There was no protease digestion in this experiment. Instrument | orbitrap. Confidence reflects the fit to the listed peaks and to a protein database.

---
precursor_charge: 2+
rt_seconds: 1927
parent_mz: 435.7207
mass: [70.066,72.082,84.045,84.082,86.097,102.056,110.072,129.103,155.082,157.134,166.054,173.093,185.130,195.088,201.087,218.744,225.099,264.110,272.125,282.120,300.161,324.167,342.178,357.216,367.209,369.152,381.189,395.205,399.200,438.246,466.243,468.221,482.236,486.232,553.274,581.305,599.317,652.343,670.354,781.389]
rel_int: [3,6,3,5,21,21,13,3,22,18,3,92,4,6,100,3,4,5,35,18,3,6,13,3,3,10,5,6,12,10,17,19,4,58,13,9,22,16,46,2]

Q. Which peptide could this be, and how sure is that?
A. AEAISGHSV - almost certain

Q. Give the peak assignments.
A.
342.178,y3
399.200,y4
486.232,y5
599.317,y6
300.161,y6²⁺
670.354,y7
201.087,b2
272.125,b3
324.167,y3-H2O
381.189,y4-H2O
468.221,y5-H2O
581.305,y6-H2O
652.343,y7-H2O
781.389,y8-H2O
173.093,a2
157.134,internal AI-CO
185.130,internal AI
195.088,internal GH
225.099,internal HS
264.110,internal SGH-H2O
282.120,internal SGH
369.152,internal SGHS
395.205,internal ISGH
72.082,imm(V)
84.045,imm(E-H2O)
86.097,imm(L/I)
102.056,imm(E)
110.072,imm(H)

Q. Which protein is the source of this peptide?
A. Biorientation of chromosomes in cell division protein 1-like 1 (BOD1L1, Q8NFC6), residues 2746 to 2754.

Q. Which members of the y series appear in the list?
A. y3, y4, y5, y6 and y7.

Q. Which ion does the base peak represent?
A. m/z: 201.087 | Ion: b2 | Description: the first 2 residues (AE), charge 1+

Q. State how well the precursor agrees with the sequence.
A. Calc. m/z 435.7194, error +2.9 ppm.